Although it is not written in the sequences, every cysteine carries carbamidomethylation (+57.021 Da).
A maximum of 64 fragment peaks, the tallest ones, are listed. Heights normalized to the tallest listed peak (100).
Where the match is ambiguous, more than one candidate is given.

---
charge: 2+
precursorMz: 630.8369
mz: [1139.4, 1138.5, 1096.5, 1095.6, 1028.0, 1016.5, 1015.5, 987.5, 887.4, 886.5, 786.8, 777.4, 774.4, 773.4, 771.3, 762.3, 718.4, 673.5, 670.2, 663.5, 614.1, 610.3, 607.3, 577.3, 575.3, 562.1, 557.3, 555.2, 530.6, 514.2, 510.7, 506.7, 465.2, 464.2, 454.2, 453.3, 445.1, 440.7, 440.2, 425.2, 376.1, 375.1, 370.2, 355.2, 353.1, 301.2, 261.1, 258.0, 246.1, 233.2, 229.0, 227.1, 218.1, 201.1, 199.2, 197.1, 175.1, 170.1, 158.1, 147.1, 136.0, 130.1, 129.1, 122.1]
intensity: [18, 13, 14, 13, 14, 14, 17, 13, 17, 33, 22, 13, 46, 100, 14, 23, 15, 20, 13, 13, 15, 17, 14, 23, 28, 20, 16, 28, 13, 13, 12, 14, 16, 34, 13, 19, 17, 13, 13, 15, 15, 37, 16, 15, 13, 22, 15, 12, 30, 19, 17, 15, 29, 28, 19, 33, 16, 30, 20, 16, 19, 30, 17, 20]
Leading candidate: NMEIPVIYGPK
Estimated probability: 99%
Close rivals: none
Mods: none
Molecular formula: C58H93N13O16S
Mass error: +0.7 ppm
Bond coverage: 7 of 10
Species: Trichodesmium erythraeum
Identified fragments:
129.1,y1-H2O
130.1,y1-NH3
136.0,Imm-Y
147.1,y1
218.1,a2
227.1,y2-NH3
229.0,b2-NH3
246.1,b2
301.2,y3
375.1,b3
464.2,y4
577.3,y5
773.4,y7
774.4,y7+i
886.5,y8
887.4,y8+i
1015.5,y9
1016.5,y9+i
1096.5,b10-H2O

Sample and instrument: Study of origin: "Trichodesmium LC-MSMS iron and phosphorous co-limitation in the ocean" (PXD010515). The sample was prepared from Trichodesmium erythraeum IMS101. Conditions of this sample: strain: IMS101. The sample was digested using trypsin. These spectra were measured on Orbitrap Fusion. Fragment m/z values are accurate only to about 0.5.